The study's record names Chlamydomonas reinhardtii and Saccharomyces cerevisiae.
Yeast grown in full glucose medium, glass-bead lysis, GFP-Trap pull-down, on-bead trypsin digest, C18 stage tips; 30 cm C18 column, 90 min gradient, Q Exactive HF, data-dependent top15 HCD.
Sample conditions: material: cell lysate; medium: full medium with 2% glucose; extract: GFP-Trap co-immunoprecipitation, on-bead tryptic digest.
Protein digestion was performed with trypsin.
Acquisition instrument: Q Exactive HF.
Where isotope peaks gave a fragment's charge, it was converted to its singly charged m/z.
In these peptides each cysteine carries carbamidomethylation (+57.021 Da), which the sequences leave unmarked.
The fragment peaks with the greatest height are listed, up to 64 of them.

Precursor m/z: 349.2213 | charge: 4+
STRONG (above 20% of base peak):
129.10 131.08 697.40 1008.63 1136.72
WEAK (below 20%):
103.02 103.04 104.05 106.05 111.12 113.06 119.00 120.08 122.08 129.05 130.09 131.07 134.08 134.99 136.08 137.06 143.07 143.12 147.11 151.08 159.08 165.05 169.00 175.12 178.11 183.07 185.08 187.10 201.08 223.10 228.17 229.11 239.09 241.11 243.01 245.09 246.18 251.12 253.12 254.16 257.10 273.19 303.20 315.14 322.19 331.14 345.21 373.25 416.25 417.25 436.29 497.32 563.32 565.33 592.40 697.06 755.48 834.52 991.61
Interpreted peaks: y1 +R 175.12, y3 +LE 417.25, y6 +PLK 755.48, y8 +PR 1008.63, y9 +K 1136.72, y11+++ +AV 436.29, b2 +SA 159.08, y8-NH3 991.61, a2 131.08, internal PRPLK 592.40
Putative IDs:
#1 SAVKPRPLKLER, probability 99%
Chemical formula: C62H112N20O16 | Matched intensity: 36% | Bonds covered: 7 of 11 | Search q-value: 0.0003 | Source protein: Fatty acid synthase subunit beta (FAS1, P07149) | Position in protein: 1951-1962 | Measured neutral mass: 1392.856 Da | Order not shown by the fragments: P5-R6, P7-K9, L10-E11